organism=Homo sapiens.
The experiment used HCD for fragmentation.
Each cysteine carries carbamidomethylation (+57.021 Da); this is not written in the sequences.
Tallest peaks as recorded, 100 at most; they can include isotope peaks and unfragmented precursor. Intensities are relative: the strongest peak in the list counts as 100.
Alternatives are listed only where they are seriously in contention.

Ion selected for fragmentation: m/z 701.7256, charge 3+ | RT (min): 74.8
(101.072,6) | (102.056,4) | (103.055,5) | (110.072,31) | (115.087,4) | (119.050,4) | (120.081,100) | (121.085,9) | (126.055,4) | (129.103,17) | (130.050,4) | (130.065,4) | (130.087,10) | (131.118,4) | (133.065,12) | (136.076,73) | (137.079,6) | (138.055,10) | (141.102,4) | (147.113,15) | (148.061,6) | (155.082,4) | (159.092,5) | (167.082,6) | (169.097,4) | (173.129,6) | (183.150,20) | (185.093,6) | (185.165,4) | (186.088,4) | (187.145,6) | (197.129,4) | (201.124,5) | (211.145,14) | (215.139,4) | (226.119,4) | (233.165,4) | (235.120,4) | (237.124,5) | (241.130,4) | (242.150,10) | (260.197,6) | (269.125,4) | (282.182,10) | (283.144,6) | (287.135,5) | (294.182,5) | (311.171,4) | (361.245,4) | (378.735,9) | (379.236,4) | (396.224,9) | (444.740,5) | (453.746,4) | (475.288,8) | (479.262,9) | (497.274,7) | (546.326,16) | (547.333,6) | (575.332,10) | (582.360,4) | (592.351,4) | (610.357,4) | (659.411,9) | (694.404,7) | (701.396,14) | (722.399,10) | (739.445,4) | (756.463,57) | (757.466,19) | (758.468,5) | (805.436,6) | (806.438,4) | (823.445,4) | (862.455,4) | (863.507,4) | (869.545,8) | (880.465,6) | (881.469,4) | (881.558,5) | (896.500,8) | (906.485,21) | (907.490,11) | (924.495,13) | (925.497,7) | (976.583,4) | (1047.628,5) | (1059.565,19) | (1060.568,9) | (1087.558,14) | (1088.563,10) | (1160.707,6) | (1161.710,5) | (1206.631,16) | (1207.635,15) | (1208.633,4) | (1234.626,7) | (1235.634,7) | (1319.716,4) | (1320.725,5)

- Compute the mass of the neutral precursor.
  Multiplying (m/z − 1.00728) by 3 gives a neutral mass of 2102.155 Da.

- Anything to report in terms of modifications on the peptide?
  No modifications to list.

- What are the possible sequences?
  TRLGFFTTYFLPLANTLK
Confidence in the match: 0.99
Other contenders: n/a

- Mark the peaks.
  120.081 is F immonium, 121.085 is F immonium isotope, 129.103 is y1-18, 130.087 is y1-17, 136.076 is Y immonium, 137.079 is Y immonium isotope, 147.113 is y1, 183.150 is internal-LP-28, 186.088 is internal-AN, 187.145 is internal-TL-28, 197.129 is internal-TL-18, 211.145 is internal-LP, 215.139 is internal-TL, 241.130 is b2-17, 260.197 is y2, 269.125 is internal-ANT-18, 282.182 is internal-PLA, 287.135 is internal-ANT, 361.245 is y3, 378.735 is y7^2+, 379.236 is y7^2+ isotope, 396.224 is internal-PLAN, 453.746 is b8-18^2+, 475.288 is y4, 497.274 is internal-PLANT, 546.326 is y5, 547.333 is a5, 575.332 is b5, 610.357 is internal-PLANTL, 659.411 is y6, 694.404 is a6, 722.399 is b6, 756.463 is y7, 757.466 is y7 isotope, 758.468 is y7 2nd isotope, 805.436 is b7-18, 806.438 is b7-18 isotope, 823.445 is b7, 869.545 is y8, 896.500 is a8, 906.485 is b8-18, 907.490 is b8-18 isotope, 924.495 is b8, 925.497 is b8 isotope, 1059.565 is a9, 1060.568 is a9 isotope, 1087.558 is b9, 1088.563 is b9 isotope, 1206.631 is a10, 1207.635 is a10 isotope, 1208.633 is a10 2nd isotope, 1234.626 is b10, 1235.634 is b10 isotope

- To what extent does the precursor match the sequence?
  With a calculated m/z of 701.7261, the error comes to -0.7 ppm.

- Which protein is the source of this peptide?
  RRP12-like protein (RRP12, Q5JTH9), residues 580 to 597.

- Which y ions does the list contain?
  y1, y2, y3, y4, y5, y6, y7 and y8.